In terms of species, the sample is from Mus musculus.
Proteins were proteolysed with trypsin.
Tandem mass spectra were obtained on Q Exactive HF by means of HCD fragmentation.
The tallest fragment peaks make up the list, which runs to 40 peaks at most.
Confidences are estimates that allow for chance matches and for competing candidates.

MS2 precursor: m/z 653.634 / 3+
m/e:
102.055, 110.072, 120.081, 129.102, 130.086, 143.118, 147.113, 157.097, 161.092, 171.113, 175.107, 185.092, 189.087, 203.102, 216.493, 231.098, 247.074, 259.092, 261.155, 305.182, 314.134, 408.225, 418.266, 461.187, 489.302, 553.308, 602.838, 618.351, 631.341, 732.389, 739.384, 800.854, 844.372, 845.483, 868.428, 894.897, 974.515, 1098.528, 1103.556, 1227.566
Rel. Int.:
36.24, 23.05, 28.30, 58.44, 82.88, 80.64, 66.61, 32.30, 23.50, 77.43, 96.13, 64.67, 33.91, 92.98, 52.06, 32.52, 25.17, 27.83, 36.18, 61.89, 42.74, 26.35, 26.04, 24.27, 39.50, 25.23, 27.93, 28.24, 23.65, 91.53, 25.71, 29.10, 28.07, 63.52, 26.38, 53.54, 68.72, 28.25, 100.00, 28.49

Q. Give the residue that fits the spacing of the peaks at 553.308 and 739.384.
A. They sit 186.076 apart, and that matches tryptophan (W) (residue mass 186.079).

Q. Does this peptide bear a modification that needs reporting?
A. No.

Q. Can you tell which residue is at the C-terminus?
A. Residue: lysine (K).

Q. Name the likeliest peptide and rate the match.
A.
#1 VATSNMQETEEWYRSK (0.99)

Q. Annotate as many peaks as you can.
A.
147.113 y1
553.308 y4
739.384 y5
868.428 y6
1098.528 y8
1227.566 y9
800.854 y12 2+
844.372 y13 2+
894.897 y14 2+
171.113 b2
129.102 y1-H2O
130.086 y1-NH3
143.118 a2
102.055 immonium E

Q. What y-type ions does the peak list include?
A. y1, y4, y5, y6, y8, y9, y12, y13 and y14.

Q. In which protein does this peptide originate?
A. Glial fibrillary acidic protein (Gfap, P03995), residues 242 to 257.

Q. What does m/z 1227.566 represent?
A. For m/z 1227.566, the assignment is y9: the last 9 residues (ETEEWYRSK), charge 1+.